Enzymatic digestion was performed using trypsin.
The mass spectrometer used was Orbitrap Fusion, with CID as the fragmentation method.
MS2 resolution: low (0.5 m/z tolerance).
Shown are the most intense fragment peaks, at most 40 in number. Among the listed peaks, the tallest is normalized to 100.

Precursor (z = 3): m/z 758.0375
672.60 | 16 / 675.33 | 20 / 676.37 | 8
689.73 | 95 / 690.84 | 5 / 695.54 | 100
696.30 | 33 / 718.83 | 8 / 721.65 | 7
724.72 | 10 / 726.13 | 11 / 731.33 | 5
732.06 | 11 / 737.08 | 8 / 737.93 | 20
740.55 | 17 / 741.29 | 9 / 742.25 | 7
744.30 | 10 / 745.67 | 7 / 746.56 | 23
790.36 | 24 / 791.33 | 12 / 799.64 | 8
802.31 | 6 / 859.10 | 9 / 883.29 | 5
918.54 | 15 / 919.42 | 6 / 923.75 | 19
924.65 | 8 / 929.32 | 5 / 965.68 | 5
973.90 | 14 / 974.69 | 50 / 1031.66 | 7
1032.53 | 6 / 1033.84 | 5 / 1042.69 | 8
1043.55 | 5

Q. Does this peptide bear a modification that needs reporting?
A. Negative.

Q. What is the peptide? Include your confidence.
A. TSHTEDEELAQIKDWWQR
Estimated confidence: 99%
Alternatives: none

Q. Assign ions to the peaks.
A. {"675.33": "y(4)", "790.36": "y(5)", "918.54": "y(6)", "1031.66": "y(7)", "672.60": "y(10)^2+", "737.08": "y(11)^2+", "859.10": "y(13)^2+", "923.75": "y(14)^2+", "973.90": "y(15)^2+", "695.54": "y(16)^3+", "724.72": "y(17)^3+", "929.32": "b(8)", "799.64": "b(14)^2+", "676.37": "y(4) iso1", "791.33": "y(5) iso1", "919.42": "y(6) iso1", "1032.53": "y(7) iso1"}